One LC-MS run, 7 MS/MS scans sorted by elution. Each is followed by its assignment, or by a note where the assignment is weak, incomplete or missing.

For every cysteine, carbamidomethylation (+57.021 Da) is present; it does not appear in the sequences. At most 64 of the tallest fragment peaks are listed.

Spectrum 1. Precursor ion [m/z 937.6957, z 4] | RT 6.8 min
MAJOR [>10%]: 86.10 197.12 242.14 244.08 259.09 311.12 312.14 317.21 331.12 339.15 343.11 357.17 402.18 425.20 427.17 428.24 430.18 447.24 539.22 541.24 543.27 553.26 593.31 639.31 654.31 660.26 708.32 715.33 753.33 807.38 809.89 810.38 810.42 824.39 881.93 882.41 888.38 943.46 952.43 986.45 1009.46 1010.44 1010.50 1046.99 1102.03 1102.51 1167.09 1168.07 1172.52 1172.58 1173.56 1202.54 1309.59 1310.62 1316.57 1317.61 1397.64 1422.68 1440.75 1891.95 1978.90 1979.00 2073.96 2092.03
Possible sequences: {"NGSWSQGGLVSENVLQISEGSPVLHYGQACFEGLK": 0.45, "NGSWSQGGLVSENVLQLSEGSPVLHYGQACFEGLK": 0.45}
The sequence fits with Ile and with Leu.
Measured neutral mass: 3746.754 Da
Peak assignments (first sequence):
ion	m/z
y7	824.39
y9	1009.46
y10	1172.52
y11	1309.59
y12	1422.68
y14++	809.89
y16++	881.93
y18	1978.90
y19	2092.03
y21++	1167.09
b6	660.26
b10	986.45
b12	1202.54
b13	1316.57
y7-NH3	807.38
y19-H2O	2073.96
y20-NH3++	1102.03
b4-H2O	427.17
b14-H2O	1397.64
immonium L/I	86.10

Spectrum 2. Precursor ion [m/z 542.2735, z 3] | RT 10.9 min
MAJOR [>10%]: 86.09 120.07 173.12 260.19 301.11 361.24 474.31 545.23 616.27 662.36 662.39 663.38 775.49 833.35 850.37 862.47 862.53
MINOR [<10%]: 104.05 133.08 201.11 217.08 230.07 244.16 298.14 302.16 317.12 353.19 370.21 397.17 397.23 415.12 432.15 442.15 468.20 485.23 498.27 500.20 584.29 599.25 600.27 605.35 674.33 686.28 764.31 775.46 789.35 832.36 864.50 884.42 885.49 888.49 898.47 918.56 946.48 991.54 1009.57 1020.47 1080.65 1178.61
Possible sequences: {"MANDLALSFGMLTLK": 0.90}
PTMs: none
Precursor error: -23.2 ppm
Share of listed intensity explained: 40%
Measured neutral mass: 1623.799 Da
Peak assignments:
ion	m/z
y2	260.19
y3	361.24
y5	605.35
y6	662.39
y9	1009.57
b3	317.12
b4	432.15
b5	545.23
b6	616.27
b10	1020.47
y9-H2O	991.54
b4-NH3	415.12
b6-NH3	599.25
immonium L/I	86.09
immonium M	104.05

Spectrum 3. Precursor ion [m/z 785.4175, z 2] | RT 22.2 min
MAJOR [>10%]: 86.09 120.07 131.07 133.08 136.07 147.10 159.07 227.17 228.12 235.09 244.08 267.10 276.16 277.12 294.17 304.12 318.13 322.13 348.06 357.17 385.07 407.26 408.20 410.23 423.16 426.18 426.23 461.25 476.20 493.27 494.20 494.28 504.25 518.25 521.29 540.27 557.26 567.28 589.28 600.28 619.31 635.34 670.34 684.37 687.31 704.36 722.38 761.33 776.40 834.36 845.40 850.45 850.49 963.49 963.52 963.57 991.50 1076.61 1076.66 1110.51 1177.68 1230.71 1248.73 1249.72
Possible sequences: {"SAYATLLENISLFK": 0.90}
PTMs: none
Precursor error: -15.6 ppm
Share of listed intensity explained: 10%
Measured neutral mass: 1568.820 Da
Peak assignments:
ion	m/z
y8	963.57
y10	1177.68
y11	1248.73
b9	963.49
y11-H2O	1230.71

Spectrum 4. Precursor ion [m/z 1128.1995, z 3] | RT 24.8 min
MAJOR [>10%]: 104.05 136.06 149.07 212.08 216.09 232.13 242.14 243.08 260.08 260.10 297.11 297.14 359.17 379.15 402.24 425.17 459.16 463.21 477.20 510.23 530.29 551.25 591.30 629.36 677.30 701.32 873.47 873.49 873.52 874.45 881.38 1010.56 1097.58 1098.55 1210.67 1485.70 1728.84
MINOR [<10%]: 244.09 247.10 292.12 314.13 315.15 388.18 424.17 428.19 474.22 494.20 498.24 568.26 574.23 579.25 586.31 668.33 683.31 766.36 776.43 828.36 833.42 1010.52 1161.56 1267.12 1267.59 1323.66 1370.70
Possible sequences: {"MQVSQYLYKNAQSIWGDCISHPFVQGIGR": 0.80, "MQVSQYLYQNAQSIWGDCISHPFVQGIGR": 0.10}
More than one sequence is compatible with the scan.
Measured neutral mass: 3381.577 Da
Peak assignments (first sequence):
ion	m/z
y4	402.24
y7	776.43
y8	873.49
y9	1010.56
y10	1097.58
y11	1210.67
y12	1370.70
y13	1485.70
y15	1728.84
y22++	1267.12
y23++	1323.66
b2-NH3	243.08
b4-H2O	428.19
immonium M	104.05

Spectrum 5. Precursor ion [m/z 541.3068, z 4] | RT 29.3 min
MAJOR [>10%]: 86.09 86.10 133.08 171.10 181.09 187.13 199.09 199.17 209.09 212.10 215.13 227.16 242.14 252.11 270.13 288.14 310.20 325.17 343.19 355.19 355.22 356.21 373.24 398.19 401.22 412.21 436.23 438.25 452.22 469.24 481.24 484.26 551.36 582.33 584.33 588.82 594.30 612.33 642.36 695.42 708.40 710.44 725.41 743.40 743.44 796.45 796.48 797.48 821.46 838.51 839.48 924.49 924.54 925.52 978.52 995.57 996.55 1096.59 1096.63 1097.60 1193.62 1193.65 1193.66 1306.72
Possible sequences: {"SSLILQTLLPTAQTLLNHAK": 0.90}
PTMs: none
Precursor error: -22.6 ppm
Share of listed intensity explained: 35%
Measured neutral mass: 2161.198 Da
Peak assignments:
ion	m/z
y5	582.33
y6	695.42
y7	796.48
y8	924.54
y9	995.57
y10	1096.59
y11	1193.66
y12	1306.72
b7	743.44
y4-NH3	452.22
y11-NH3++	588.82
b7-H2O	725.41
b8-H2O	838.51
b8-NH3	839.48
internal LNHA	436.23
immonium L/I	86.10
y7 iso1	797.48
y10 iso1	1097.60

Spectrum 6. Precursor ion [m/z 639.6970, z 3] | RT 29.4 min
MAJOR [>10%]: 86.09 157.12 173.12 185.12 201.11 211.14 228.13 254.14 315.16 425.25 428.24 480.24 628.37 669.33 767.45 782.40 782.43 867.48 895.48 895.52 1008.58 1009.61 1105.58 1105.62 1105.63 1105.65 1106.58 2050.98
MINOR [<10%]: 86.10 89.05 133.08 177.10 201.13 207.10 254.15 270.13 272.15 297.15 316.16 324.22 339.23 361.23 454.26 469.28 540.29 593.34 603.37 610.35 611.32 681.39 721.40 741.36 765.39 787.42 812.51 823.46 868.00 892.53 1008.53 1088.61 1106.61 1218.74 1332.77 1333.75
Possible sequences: {"ALSLSLNLPLILEDHLR": 0.90}
PTMs: none
Precursor error: -21.0 ppm
Share of listed intensity explained: 16%
Measured neutral mass: 1916.069 Da
Peak assignments:
ion	m/z
y4	540.29
y5	669.33
y6	782.43
y8	1008.58
y9	1105.63
y10	1218.74
y11	1332.77
y6-NH3	765.39
y9-NH3	1088.61
b3-H2O	254.15
b7-H2O	681.39
b9-NH3	892.53

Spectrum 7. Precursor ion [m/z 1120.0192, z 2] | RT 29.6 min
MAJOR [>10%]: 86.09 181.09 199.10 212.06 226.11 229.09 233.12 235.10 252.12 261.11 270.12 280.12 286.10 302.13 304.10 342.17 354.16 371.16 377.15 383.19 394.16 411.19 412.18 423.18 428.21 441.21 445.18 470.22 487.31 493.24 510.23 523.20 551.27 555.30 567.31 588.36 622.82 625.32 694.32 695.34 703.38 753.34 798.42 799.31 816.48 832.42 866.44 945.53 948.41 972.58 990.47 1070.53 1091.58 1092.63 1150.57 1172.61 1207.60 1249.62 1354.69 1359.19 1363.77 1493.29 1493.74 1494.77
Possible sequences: {"TSDFSSPYFDFEIDTNLLK": 0.90}
PTMs: none
Precursor error: -5.8 ppm
Share of listed intensity explained: 14%
Measured neutral mass: 2238.024 Da
Peak assignments:
ion	m/z
y5	588.36
y6	703.38
y7	816.48
y8	945.53
y10	1207.60
y11	1354.69
b3-H2O	286.10
immonium L/I	86.09

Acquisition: Sample details: organism: Helicobacter pylori. The enzyme used for digestion was trypsin.